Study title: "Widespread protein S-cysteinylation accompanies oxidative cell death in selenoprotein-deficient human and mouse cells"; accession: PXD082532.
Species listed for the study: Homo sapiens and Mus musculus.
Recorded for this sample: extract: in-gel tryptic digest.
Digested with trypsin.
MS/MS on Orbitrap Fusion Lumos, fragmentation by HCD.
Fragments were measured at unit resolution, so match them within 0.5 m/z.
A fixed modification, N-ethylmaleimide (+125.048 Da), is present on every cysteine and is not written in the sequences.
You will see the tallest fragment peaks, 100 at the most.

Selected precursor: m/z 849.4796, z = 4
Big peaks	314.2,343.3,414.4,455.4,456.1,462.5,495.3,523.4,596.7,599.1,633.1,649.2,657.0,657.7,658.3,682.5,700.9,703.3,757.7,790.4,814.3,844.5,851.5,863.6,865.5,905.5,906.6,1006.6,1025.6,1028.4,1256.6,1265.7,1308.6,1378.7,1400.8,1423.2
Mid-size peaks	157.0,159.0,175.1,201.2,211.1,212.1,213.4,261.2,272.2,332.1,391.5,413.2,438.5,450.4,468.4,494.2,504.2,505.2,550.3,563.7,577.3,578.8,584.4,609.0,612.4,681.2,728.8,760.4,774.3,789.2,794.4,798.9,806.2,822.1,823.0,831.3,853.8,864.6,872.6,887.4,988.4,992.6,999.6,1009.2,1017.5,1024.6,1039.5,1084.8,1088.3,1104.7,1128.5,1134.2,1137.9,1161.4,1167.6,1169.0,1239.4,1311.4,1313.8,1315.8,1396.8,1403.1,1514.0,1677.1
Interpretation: LLCINPPLFEIYQVLLSPTQHHVALIGIK - 99%
Error: +0.2 ppm | Bond coverage: 10 of 28 | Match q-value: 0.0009 | Measured neutral mass: 3393.889 Da
Peaks accounted for:
  455.4 b_3
  609.0 y_11++
  657.7 y_12++
  682.5 b_5
  757.7 y_14++
  814.3 y_15++
  863.6 y_16++
  905.5 y_24+++
  1009.2 y_18++
  1265.7 b_10
  1313.8 y_12
  1378.7 b_11
  1400.8 y_13
  1514.0 y_14